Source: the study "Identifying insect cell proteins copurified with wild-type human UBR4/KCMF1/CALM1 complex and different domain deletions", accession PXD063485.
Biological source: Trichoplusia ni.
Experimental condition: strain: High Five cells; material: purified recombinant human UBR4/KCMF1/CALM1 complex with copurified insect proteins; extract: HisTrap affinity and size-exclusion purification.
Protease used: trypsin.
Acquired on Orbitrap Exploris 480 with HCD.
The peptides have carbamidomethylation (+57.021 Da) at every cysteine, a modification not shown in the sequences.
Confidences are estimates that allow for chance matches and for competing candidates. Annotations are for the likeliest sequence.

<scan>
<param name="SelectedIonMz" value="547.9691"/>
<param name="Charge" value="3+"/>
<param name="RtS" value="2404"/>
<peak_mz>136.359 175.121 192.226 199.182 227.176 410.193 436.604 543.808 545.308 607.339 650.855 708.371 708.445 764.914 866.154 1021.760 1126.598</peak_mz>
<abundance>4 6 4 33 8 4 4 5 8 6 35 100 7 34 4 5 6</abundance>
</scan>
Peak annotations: y1 175.121 | a2 199.182 | b2 227.176 | y4 545.308 | y10^2 607.339 | y11^2 650.855 | y12^2 708.371 | y13^2 764.914
Rank 1: LLDSQLGRVDELQR
Assignment confidence: fairly high, 90%
Close rivals: none
PTMs: none
Elemental formula: C69H120N22O24
Calculated mass: 1640.8846 Da
Mass error: +0.5 ppm